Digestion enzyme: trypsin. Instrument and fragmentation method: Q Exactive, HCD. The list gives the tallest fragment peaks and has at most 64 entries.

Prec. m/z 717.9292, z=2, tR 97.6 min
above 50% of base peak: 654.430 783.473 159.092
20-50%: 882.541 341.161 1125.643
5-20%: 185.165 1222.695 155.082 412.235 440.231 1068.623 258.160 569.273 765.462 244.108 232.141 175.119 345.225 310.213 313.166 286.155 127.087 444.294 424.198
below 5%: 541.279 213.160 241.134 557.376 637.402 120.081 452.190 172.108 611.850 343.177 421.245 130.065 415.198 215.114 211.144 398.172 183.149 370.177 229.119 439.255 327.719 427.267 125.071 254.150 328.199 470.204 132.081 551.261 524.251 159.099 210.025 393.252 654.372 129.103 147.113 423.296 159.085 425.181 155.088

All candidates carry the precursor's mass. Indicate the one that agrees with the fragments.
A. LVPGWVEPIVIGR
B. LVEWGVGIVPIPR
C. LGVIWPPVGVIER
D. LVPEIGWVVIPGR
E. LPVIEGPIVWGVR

LVPGWVEPIVIGR, candidate A.

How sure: 0.99
Fragment ions: int PG-CO = 127.087; int PG = 155.082; Imm-W = 159.092; y1 = 175.119; int PI-CO = 183.149; a2 = 185.165; int PI = 211.144; b2 = 213.160; y2-NH3 = 215.114; int VE = 229.119; y2 = 232.141; int GW = 244.108; int VPG = 254.150; int WV-CO = 258.160; int WV = 286.155; b3 = 310.213; y6++ = 327.719; y3-NH3 = 328.199; int PGW = 341.161; int GWV = 343.177; y3 = 345.225; int WVE = 415.198; int PIVI = 423.296; y4-NH3 = 427.267; int VEPI = 439.255; int VPGW = 440.231; y4 = 444.294; y5 = 557.376; int PGWVE = 569.273; y11++ = 611.850; y6-NH3 = 637.402; y6 = 654.430; y7-H2O = 765.462; y7 = 783.473; y8 = 882.541; y9 = 1068.623; y10 = 1125.643; y11 = 1222.695